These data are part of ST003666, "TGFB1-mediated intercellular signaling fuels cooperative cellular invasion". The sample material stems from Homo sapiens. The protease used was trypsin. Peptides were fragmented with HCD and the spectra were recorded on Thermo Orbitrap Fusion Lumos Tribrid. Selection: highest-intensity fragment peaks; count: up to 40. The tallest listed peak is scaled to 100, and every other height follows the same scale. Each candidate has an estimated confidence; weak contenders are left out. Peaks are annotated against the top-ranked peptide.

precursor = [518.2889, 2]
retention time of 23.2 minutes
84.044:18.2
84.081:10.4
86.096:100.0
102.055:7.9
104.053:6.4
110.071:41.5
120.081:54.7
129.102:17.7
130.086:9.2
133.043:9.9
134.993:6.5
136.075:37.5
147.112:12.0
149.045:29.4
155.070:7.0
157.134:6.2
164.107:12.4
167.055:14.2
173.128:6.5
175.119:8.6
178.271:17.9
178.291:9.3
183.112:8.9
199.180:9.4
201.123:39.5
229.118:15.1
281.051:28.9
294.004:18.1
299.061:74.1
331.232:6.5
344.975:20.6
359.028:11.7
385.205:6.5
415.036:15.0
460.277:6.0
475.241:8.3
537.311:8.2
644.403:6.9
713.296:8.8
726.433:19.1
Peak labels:
immonium E-H2O: 84.044
immonium K-NH3: 84.081
immonium L/I: 86.096
immonium E: 102.055
y1-H2O: 129.102
y1-NH3: 130.086
immonium Y: 136.075
y1: 147.112
a2: 201.123
b2: 229.118
y3: 331.232
int. AIEA: 385.205
y4: 460.277
y6: 644.403
First choice: VEYAIEAIK
Estimated confidence: 0.80
Precursor neutral mass: 1034.563 Da